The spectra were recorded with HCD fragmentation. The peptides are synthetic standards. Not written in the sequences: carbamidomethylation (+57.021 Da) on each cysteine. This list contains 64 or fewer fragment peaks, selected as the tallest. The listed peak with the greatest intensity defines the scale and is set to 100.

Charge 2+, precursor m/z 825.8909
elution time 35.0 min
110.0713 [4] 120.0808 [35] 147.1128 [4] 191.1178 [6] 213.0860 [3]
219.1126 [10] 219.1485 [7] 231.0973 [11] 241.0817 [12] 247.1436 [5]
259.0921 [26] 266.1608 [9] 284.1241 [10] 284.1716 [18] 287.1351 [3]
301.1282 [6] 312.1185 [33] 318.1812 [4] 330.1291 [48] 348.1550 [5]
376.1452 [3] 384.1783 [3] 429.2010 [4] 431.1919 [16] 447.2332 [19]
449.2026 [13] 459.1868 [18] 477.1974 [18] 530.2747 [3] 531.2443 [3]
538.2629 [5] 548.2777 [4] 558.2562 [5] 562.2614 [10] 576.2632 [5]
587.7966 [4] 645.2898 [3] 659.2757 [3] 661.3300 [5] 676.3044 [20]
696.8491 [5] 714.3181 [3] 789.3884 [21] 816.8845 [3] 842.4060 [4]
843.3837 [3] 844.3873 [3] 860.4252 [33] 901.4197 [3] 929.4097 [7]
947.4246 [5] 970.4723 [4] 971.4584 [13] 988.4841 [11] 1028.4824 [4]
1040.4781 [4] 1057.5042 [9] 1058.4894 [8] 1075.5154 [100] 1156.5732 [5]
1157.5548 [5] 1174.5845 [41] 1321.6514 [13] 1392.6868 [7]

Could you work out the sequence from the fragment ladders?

The precursor ion (m/z 825.8909, charge 2+) has a neutral mass of 1649.767 Da.

y ladder (C-terminus first), start = water + proton (19.018):
y1 147.1128: +128.0950 = K
y2 284.1716: +137.0588 = H
y3 447.2332: +163.0616 = Y
y4 562.2614: +115.0282 = D
y5 676.3044: +114.0430 = N
y6 789.3884: +113.0840 = L/I
y7 860.4252: +71.0368 = A
y8 988.4841: +128.0589 = Q
y9 1075.5154: +87.0313 = S
y10 1174.5845: +99.0691 = V
y11 1321.6514: +147.0669 = F
y12 1392.6868: +71.0354 = A
End of the y ladder to MH+: 258.09 = possibly E + E

We read the b series from the N-terminus, starting from a proton (1.007):
b2 259.0921: +258.0848 = possibly E + E
b3 330.1291: +71.0370 = A
b4 477.1974: +147.0683 = F
b5 576.2632: +99.0658 = V

Combined: [258.0848 Da]AFVSQALNDYHK. These steps give only the mass of each gap. Mass does not tell L from I, so L stands for either.

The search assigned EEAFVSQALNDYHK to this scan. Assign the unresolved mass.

EE weighs 258.085, for the gap of 258.0848.
The peptide's calculated mass is 1649.769 Da.

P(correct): 99%
Peaks accounted for: 147.1128: y(1); 284.1716: y(2); 447.2332: y(3); 562.2614: y(4); 676.3044: y(5); 789.3884: y(6); 860.4252: y(7); 988.4841: y(8); 1075.5154: y(9); 538.2629: y(9) 2+; 1174.5845: y(10); 587.7966: y(10) 2+; 1321.6514: y(11); 661.3300: y(11) 2+; 1392.6868: y(12); 696.8491: y(12) 2+; 259.0921: b(2); 330.1291: b(3); 477.1974: b(4); 576.2632: b(5); 266.1608: y(2)-H2O; 659.2757: y(5)-NH3; 970.4723: y(8)-H2O; 971.4584: y(8)-NH3; 1057.5042: y(9)-H2O; 1058.4894: y(9)-NH3; 1156.5732: y(10)-H2O; 1157.5548: y(10)-NH3; 241.0817: b(2)-H2O; 312.1185: b(3)-H2O; 459.1868: b(4)-H2O; 558.2562: b(5)-H2O; 645.2898: b(6)-H2O; 844.3873: b(8)-H2O; 231.0973: a(2); 449.2026: a(4); 816.8845: precursor-H2O 2+; 191.1178: internal AF-CO; 219.1126: internal AF; 219.1485: internal FV-CO; 247.1436: internal FV; 287.1351: internal SQA; 301.1282: internal YH; 318.1812: internal AFV; 348.1550: internal EAF; 110.0713: H immonium; 120.0808: F immonium